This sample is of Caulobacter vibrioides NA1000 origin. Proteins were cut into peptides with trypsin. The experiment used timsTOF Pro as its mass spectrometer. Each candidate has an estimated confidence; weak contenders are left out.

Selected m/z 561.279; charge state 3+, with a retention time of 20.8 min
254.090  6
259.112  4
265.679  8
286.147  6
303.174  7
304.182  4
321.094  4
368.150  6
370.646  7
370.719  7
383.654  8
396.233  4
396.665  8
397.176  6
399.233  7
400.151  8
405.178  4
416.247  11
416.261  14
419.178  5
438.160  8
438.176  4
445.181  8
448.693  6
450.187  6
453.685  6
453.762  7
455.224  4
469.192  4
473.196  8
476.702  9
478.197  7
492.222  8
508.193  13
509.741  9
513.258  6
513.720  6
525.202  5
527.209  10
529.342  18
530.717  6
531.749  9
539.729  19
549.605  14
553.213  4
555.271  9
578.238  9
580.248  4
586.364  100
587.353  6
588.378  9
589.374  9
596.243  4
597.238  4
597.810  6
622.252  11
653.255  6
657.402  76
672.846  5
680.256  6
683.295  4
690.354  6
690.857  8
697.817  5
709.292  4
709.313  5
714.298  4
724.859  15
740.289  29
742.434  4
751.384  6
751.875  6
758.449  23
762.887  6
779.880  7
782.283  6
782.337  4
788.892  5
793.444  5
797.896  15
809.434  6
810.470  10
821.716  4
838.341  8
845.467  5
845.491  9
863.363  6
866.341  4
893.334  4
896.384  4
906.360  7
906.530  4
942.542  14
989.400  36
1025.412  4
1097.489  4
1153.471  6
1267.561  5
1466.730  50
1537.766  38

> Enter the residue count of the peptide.
Length: 17 residues.

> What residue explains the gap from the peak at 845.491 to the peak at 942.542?
The gap is 97.051, which matches proline (P), residue mass 97.053.

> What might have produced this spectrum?
SGASGQHDPSTAGLIQR
Match confidence: 99%

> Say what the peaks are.
586.364 -> y5, 657.402 -> y6, 1466.730 -> y14, 1537.766 -> y15, 740.289 -> b8, 758.449 -> y7, 539.729 -> b12-H2O++, 529.342 -> y4, 724.859 -> y14-H2O++, 797.896 -> y16++, 942.542 -> y9, 416.261 -> y3, 845.491 -> y8, 555.271 -> precursor-H2O+++, 690.857 -> y13++ isotope, 370.646 -> b8++, 399.233 -> y3-NH3, 906.360 -> b10-H2O, 370.719 -> y7-H2O++, 303.174 -> y2, 513.258 -> y15+++, 1153.471 -> b13, 286.147 -> y2-NH3, 597.810 -> y11++, 690.354 -> y13++, 453.685 -> b10-H2O++, 419.178 -> b9++, 788.892 -> y16-H2O++, 1025.412 -> b11